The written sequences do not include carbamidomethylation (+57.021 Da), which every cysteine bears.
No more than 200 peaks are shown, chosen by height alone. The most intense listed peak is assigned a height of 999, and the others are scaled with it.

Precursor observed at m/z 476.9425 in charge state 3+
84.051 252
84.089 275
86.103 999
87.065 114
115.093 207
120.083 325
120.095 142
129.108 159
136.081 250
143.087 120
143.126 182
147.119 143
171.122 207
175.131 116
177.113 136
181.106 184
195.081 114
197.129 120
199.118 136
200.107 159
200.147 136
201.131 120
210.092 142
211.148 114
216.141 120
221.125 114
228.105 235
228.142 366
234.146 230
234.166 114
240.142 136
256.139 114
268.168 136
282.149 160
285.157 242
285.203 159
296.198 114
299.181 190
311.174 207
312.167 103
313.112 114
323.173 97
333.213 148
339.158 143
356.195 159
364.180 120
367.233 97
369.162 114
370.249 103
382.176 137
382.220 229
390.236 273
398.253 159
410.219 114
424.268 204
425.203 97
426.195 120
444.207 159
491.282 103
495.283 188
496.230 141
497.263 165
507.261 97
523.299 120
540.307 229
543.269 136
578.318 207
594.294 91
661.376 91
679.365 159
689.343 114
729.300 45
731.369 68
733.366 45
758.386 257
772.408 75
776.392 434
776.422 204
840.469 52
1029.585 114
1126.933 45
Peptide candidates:
1. AAGLNLIPTSTGVSK | 0.65
2. AAGINLIPTSTGVSK | 0.35
Peak annotations, assuming the first:
143.087  b2
147.119  y1
200.107  b3
216.141  y2-H2O
234.146  y2
333.213  y3
390.236  y4
491.282  y5
523.299  b6-NH3
540.307  b6
578.318  y6
679.365  y7
758.386  y8-H2O
776.422  y8

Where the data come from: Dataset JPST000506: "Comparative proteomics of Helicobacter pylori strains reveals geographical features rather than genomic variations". The sample: organism: Helicobacter pylori. The proteins were cleaved with trypsin.